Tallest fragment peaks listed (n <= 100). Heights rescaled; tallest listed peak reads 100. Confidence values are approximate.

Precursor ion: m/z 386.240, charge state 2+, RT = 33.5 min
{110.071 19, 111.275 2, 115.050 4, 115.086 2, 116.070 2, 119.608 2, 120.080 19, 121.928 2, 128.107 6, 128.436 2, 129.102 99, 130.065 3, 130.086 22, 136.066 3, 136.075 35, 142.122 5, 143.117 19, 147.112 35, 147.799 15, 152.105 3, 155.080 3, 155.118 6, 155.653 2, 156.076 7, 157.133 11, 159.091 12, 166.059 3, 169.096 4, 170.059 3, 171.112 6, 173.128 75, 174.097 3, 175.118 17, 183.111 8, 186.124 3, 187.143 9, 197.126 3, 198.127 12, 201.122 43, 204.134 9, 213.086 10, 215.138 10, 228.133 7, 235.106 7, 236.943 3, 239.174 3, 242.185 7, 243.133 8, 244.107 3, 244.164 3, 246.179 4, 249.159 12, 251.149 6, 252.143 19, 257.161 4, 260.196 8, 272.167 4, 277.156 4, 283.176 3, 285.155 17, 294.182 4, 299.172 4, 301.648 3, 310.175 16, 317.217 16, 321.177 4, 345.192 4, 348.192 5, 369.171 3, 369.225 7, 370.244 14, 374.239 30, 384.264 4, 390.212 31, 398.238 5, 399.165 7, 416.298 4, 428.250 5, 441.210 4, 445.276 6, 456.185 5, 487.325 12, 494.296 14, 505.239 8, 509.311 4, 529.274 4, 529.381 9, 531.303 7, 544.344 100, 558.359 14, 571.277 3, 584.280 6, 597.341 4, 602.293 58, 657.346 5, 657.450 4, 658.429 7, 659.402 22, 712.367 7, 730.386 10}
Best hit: GGIGLGGLK
Match confidence: 99%
Modified residues: none
Formula: C34H62N10O10
Matched intensity: 33%
Cleavages seen: 7 of 8
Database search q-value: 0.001
Neutral mass: 770.465 Da
Order not shown by the fragments: none
Fragment annotation:
- b2, 115.05
- y1-H2O, 129.10
- y1-NH3, 130.09
- y1, 147.11
- b3, 228.13
- y2-H2O, 242.19
- y5(2+), 244.16
- a4, 257.16
- y2, 260.20
- b4, 285.16
- y3, 317.22
- a5, 370.24
- y4, 374.24
- b5, 398.24
- y5, 487.33
- y6, 544.34

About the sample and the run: enzyme=trypsin. How were the spectra acquired? On LTQ Orbitrap, using HCD.